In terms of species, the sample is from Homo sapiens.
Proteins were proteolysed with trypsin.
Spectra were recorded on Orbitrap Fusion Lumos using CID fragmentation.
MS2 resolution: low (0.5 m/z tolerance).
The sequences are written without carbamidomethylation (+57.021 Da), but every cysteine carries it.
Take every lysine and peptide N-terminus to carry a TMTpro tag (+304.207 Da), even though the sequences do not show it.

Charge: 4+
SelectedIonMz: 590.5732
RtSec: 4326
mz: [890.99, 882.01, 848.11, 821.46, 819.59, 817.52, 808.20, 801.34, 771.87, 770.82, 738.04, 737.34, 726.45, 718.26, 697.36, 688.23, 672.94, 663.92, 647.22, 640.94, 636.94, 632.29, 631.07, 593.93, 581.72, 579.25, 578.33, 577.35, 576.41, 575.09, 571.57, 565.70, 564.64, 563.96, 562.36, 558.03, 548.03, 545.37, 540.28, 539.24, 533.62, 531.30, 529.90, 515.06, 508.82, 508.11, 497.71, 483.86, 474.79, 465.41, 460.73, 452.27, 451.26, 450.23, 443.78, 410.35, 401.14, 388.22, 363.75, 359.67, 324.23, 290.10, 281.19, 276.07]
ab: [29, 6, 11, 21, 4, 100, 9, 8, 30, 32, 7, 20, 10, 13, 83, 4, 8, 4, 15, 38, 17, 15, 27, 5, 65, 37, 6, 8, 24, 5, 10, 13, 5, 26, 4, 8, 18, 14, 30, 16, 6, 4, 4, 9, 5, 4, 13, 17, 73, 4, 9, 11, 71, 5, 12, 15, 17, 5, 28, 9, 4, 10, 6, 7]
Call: ISAAATFIQHECFQK
Assignment confidence: 0.99
Other contenders: none found
Mods: only the fixed ones | Monoisotopic mass: 2358.2651 Da | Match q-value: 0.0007 | Protein: Plakophilin-2 (PKP2, Q99959) | Position in protein: 370-384
Marked peaks: 363.75: y3²⁺; 443.78: y4²⁺; 451.26: y1; 452.27: y1 13C; 474.79: b7-H2O²⁺; 483.86: b7²⁺; 540.28: b8²⁺; 562.36: y2-NH3; 576.41: b3; 577.35: b3 13C; 579.25: y2; 640.94: y7²⁺; 647.22: b4; 672.94: b10²⁺; 697.36: y8²⁺; 718.26: b5; 726.45: y3; 737.34: b11²⁺; 770.82: y9²⁺; 801.34: b6-H2O; 817.52: b12²⁺; 819.59: b6; 821.46: y10²⁺; 890.99: b13²⁺